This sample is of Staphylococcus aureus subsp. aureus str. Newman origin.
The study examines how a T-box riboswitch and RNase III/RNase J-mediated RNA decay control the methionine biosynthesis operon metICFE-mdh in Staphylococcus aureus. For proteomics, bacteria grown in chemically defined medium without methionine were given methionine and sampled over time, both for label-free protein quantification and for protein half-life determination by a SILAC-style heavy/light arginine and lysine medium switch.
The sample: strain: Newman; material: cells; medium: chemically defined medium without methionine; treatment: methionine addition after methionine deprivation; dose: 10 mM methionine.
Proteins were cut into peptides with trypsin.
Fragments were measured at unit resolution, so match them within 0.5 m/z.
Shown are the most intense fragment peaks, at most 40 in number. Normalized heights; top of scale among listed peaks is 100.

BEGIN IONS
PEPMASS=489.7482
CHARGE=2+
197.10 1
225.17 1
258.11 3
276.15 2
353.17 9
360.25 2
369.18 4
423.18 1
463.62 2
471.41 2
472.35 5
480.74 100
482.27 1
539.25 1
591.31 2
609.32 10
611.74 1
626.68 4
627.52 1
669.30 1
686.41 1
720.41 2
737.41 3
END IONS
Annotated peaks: 276.15 y2 +EK | 609.32 y5 +EGF | 737.41 y6 +Q | 369.18 y6++ | 258.11 y2-H2O | 353.17 b3-NH3 | 480.74 prec-H2O++
Interpretation: QLQEGFEK (99%)
Modified residues: none | Calculated mass: 977.4818 Da | Intensity explained: 82% | Bond coverage: 3 of 7 | Neutral mass: 977.482 Da